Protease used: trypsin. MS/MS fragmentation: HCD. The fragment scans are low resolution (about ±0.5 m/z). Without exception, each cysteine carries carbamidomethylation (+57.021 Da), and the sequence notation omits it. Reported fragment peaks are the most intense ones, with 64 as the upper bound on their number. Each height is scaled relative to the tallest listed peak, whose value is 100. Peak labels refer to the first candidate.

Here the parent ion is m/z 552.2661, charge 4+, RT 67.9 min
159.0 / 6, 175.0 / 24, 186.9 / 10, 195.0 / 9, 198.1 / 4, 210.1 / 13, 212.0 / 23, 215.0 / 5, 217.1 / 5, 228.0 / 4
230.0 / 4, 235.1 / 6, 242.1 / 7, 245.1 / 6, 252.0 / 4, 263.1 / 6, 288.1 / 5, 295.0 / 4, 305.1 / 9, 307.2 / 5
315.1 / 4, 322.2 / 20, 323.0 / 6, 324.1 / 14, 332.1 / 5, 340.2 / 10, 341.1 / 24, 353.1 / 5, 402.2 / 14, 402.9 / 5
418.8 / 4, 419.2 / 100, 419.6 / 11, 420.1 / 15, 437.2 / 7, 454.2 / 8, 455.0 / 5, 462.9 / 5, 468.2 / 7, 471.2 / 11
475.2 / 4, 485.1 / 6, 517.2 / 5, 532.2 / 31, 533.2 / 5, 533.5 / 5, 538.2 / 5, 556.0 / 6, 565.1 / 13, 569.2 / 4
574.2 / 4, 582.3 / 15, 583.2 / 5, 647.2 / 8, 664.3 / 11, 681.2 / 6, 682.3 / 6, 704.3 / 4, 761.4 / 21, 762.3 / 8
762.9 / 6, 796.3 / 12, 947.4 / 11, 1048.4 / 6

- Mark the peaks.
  {"175.0": "y1", "195.0": "b2-NH3", "210.1": "y3^2", "212.0": "b2", "305.1": "y2-NH3", "322.2": "y2", "324.1": "b3-NH3 or y5^2", "341.1": "b3", "402.2": "y3-NH3", "419.2": "y3", "437.2": "b4-NH3", "454.2": "b4", "532.2": "y4", "533.2": "y4 isotope", "582.3": "b5", "583.2": "b5 isotope", "664.3": "b6-NH3", "681.2": "b6", "704.3": "y6", "761.4": "y7", "762.3": "y7 isotope", "796.3": "b7", "947.4": "y9", "1048.4": "y10"}

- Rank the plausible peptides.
  NPELQVDFGTGTGEGGDIPFR
Assignment confidence: 99%